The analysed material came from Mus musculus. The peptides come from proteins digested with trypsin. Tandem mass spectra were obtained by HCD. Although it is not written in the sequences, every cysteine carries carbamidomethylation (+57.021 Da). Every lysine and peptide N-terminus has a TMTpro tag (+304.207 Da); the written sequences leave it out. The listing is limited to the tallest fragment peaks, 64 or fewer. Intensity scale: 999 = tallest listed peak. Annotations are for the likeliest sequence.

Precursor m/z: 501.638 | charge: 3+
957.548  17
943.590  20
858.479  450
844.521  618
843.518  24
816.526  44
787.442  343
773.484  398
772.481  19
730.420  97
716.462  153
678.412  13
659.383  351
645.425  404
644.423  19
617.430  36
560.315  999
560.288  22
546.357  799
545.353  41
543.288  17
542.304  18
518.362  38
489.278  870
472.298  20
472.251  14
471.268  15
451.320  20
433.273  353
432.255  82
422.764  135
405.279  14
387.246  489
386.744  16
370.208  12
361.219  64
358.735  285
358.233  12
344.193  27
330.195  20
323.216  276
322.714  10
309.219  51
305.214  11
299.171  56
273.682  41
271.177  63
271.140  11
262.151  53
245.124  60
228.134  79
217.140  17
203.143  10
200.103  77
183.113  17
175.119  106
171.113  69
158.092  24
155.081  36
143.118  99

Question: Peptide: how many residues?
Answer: Its length is 13 residues.

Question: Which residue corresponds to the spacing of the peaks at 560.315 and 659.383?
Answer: Observed 99.068, residue mass 99.068, matched to valine (V).

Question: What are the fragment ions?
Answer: y1 (175.119), y2 (262.151), y3 (361.219), y4 (432.255), y5 (489.278), y6 (560.315), y7 (659.383), y7^2 (330.195), y8 (730.420), y9 (787.442), y10 (858.479), y11 (957.548), b1 (433.273), b2 (546.357), b3 (645.425), b4 (716.462), b5 (773.484), b6 (844.521), b7 (943.590), y1-NH3 (158.092), y2-NH3 (245.124), y3-NH3 (344.193), y5-H2O (471.268), y5-NH3 (472.251), y6-H2O (542.304), y6-NH3 (543.288), a1 (405.279), a2 (518.362), a3 (617.430), a6 (816.526), int(VA-CO) (143.118), int(VA) (171.113), int(AGA) (200.103), int(VAG) (228.134), int(VAGA) (299.171), whole tag (305.214)

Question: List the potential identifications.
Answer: QLVAGAVAGAVSR (very high, 99%)

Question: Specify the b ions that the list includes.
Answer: b1, b2, b3, b4, b5, b6 and b7.

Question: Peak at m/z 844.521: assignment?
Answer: The ion observed at m/z 844.521 is b6. It represents the first 6 residues (QLVAGA), charge 1+.

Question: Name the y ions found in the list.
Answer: y1, y2, y3, y4, y5, y6, y7, y8, y9, y10 and y11.

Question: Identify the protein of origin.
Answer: Mitochondrial adenyl nucleotide antiporter SLC25A23 (Slc25a23, Q6GQS1), residues 187 to 199.